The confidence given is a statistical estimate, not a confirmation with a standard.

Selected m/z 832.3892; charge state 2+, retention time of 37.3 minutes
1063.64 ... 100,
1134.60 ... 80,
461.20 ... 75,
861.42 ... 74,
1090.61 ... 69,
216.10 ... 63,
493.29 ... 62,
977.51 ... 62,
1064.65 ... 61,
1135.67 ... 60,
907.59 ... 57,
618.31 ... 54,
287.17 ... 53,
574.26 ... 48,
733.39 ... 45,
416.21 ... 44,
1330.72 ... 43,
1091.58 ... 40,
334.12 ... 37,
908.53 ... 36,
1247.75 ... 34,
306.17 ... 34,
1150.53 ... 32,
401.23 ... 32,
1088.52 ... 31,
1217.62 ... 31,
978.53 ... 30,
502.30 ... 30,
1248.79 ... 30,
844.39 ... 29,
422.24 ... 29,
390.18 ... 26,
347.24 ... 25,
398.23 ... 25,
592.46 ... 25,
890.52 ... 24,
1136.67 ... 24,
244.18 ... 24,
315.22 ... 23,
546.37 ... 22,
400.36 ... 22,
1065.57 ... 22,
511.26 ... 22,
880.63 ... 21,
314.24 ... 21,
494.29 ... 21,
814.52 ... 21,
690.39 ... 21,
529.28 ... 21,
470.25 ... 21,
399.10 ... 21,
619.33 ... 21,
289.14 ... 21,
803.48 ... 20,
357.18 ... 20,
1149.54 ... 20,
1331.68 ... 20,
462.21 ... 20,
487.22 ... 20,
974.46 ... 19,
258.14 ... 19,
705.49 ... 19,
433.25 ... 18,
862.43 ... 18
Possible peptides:
- WFLENIQN[Deamidated]GVDDGR | confident
Mods: deamidation on N8 | Formula: C73H106N20O25 | Monoisotopic mass: 1662.7638 Da | Bond coverage: 9 of 13 | Order taken from the database: W1-F2, G9-V10, D12-R14
Explained peaks: 347.24 y3+ | 462.21 y4+ | 618.31 y6+ | 733.39 y7+ | 861.42 y8+ | 974.46 y9+ | 1088.52 y10+ | 1217.62 y11+ | 1330.72 y12+ | 334.12 b2+ | 690.39 b5+ | 803.48 b6+ | 844.39 y8-NH3+ | 422.24 y8-H2O++ | 306.17 a2+ | 619.33 y6+ iso1 | 862.43 y8+ iso1 | 1331.68 y12+ iso1

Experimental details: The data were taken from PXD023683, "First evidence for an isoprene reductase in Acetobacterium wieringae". The digest was prepared with trypsin. Spectra were recorded on Orbitrap Fusion Lumos using HCD fragmentation. Expect fragment mass errors of up to 0.5 m/z.